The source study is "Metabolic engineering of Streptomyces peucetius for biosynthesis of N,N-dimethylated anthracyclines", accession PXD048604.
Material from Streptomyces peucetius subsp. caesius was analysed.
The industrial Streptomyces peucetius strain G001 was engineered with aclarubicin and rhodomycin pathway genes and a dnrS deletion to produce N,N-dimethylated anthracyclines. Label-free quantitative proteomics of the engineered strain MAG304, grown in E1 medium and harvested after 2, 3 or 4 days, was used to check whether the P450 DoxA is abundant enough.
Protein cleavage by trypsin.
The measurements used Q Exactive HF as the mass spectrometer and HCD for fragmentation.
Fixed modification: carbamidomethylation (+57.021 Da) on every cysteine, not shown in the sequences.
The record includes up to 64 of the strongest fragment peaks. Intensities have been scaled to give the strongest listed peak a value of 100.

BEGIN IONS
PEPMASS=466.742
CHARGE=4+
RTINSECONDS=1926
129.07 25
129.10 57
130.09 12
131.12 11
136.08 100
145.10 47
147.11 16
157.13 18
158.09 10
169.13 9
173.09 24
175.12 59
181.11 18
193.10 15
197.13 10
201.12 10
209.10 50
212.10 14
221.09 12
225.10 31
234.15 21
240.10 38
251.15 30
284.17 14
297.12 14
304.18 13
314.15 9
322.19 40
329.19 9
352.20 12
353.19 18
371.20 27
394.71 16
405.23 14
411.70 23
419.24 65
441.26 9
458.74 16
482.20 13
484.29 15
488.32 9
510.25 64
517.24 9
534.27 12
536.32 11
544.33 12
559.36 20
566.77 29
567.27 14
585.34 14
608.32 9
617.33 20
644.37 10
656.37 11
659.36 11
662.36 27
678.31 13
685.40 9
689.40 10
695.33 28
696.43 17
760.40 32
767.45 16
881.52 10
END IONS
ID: HALTLHDQTDFTLHSK (almost certain)
Formula: C82H126N24O26; Explained intensity: 30%; Bond coverage: 11 of 15; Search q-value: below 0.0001; Protein: Diacylglycerol kinase family protein (OGH68_24515, A0ABY6IBD7); Location: 276-291; Precursor neutral mass: 1862.939 Da
What each peak is: 147.11: y1 +K; 234.15: y2 +S; 371.20: y3 +H; 484.29: y4 +L; 585.34: y5 +T; 209.10: b2 +HA; 322.19: b3 +L; 536.32: b5 +TL; 394.71: b7(2+) +HD; 458.74: b8(2+) +Q; 566.77: b10(2+) +TD; 129.10: y1-H2O; 130.09: y1-NH3; 353.19: y3-H2O; 304.18: b3-H2O; 405.23: b4-H2O; 181.11: a2; 352.20: TLH internal; 482.20: HDQT internal